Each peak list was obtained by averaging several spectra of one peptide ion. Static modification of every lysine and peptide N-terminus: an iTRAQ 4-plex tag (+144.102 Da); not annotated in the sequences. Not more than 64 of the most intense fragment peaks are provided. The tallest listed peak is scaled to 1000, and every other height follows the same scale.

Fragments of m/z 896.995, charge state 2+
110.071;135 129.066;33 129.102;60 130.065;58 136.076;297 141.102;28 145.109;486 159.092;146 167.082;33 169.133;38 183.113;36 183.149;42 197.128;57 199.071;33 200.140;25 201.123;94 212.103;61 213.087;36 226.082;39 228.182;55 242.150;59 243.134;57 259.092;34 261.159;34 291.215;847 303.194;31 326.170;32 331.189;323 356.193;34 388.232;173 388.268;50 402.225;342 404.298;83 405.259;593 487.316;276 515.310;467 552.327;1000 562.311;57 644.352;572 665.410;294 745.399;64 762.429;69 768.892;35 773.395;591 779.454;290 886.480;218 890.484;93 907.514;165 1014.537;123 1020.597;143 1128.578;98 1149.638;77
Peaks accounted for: 145.109 whole tag, 159.092 imm(W), 242.150 internal LQ, 243.134 internal IE, 259.092 internal EE, 261.159 internal IF, 291.215 y1, 303.194 a1, 331.189 b1, 356.193 internal LQN, 388.232 y2-NH3, 402.225 b2, 405.259 y2, 487.316 a3, 515.310 b3, 552.327 y3, 644.352 b4, 665.410 y4, 745.399 a5, 762.429 y5-NH3, 773.395 b5, 779.454 y5, 886.480 b6, 890.484 y6-NH3, 907.514 y6, 1014.537 b7, 1020.597 y7, 1128.578 b8, 1149.638 y8
Matches: {"WAIEELQNIFNK": "99%"}
Mods: only the fixed ones
Calculated mass: 1791.9763 Da
Intensity explained: 84%

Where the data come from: Organism of origin: Plasmodium falciparum. Fragmentation mode: HCD.